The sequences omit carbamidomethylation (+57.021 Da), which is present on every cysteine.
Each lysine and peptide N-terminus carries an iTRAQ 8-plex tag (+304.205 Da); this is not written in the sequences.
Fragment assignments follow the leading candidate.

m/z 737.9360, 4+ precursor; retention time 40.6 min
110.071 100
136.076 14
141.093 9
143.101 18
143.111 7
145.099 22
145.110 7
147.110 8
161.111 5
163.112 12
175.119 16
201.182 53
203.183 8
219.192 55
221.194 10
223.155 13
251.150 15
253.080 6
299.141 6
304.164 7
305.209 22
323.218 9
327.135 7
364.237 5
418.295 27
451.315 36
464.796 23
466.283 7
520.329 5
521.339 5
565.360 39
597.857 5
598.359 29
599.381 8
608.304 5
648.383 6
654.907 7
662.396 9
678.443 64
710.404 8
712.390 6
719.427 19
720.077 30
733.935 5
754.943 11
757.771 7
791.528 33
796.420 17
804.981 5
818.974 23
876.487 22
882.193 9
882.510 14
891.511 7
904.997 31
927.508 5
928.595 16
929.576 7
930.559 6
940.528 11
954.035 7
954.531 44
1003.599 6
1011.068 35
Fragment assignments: imm. H = 110.071; internal-IH-CO = 223.155; internal-IH = 251.150; internal-IHI = 364.237; b1 = 418.295; y1 = 451.315; y5++ = 464.796; y6++ = 521.339; y2 = 565.360; b5++ = 598.359; y8++ = 599.381; b3 = 648.383; b6++ = 654.907; y3 = 678.443; b7++ = 719.427; b14+++ = 720.077; b8++ = 754.943; b15+++ = 757.771; y4 = 791.528; b9++ = 818.974; b10++ = 876.487; b11++ = 904.997; y5 = 928.595; b12++ = 954.531; b13++ = 1011.068
Candidates:
1. ITEKDIEAQN(+0.98)GVIHIINK (0.98)
PTMs: deamidation on N10 | Elemental formula: C110[13C]21H222N33[15N]3O39 | Share of listed intensity explained: 59% | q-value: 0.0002 | From protein: FAS1 domain-containing protein (C7M84_004579, A0A3R7P6G3) | Observed mass: 2947.715 Da

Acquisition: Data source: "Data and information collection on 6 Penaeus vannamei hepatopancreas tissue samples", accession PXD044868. The sample was obtained from Penaeus vannamei. Sample details: material: hepatopancreas; treatment: white spot syndrome virus infection; time: 12 h post infection. Protease for the digest: trypsin. The peptides were measured on Q Exactive HF.